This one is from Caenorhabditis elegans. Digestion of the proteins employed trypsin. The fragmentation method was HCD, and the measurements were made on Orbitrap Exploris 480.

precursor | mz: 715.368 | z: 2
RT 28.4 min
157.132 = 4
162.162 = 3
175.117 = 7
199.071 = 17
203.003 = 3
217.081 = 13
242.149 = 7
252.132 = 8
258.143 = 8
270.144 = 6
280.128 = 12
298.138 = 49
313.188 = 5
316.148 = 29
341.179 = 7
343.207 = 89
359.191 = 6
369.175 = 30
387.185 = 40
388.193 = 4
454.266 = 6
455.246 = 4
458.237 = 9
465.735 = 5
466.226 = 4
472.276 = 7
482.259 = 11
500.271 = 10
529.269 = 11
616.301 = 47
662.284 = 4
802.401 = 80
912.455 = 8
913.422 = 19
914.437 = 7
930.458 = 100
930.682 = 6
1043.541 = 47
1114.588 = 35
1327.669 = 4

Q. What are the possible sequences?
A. ESVAIQSVSADPAR 99%

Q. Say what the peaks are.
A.
175.117	y1
199.071	b2-H2O
217.081	b2
242.149	internal-IQ
258.143	internal-SVA
298.138	b3-H2O
316.148	b3
343.207	y3
359.191	a4
369.175	b4-H2O
387.185	b4
458.237	y4
465.735	y9^2
472.276	a5
482.259	b5-H2O
500.271	b5
529.269	y5
616.301	y6
802.401	y8
912.455	y9-H2O
913.422	y9-NH3
930.458	y9
1043.541	y10
1114.588	y11

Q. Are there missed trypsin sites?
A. No missed sites.

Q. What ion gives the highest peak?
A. The peak at m/z 930.458 is assigned to y9, which represents the last 9 residues (QSVSADPAR), charge 1+.